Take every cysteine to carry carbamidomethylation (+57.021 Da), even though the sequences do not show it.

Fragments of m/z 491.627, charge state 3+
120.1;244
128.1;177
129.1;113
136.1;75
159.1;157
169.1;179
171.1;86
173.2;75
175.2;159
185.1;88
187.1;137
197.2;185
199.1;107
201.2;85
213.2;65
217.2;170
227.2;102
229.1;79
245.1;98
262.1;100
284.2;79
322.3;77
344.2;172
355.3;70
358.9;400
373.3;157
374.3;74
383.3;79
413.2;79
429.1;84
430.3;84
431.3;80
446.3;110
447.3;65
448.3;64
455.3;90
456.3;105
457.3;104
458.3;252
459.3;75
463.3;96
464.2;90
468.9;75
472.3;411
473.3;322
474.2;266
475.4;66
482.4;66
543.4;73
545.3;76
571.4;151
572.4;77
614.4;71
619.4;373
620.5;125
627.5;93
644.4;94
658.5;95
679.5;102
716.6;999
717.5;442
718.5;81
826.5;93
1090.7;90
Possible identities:
#1 VSPVFNIPFVVVR | 0.99
Chemical formula: C72H113N17O16
Matched intensity: 45%
Cleavages seen: 8 of 12
From protein: Uncharacterized protein (TGME49_274120, S8GJQ7)
Location: 265-277
Organism: Toxoplasma gondii
Measured neutral mass: 1471.859 Da
Residues whose order the peaks leave open: V1-S2, F5-I7
Peak identities:
120.1  F immonium
159.1  a2
169.1  b2-H2O
175.2  y1
187.1  b2
284.2  b3
358.9  y6^2
373.3  y3
383.3  b4
455.3  y4-NH3
472.3  y4
619.4  y5
620.5  y5 13C
716.6  y6
717.5  y6 13C
1090.7  y9

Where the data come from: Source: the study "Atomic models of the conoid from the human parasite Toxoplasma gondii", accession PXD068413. Sample: Toxoplasma gondii. Proteolysis was carried out with trypsin. The measurements were made on Orbitrap Eclipse. The fragment scans are low resolution (about ±0.5 m/z).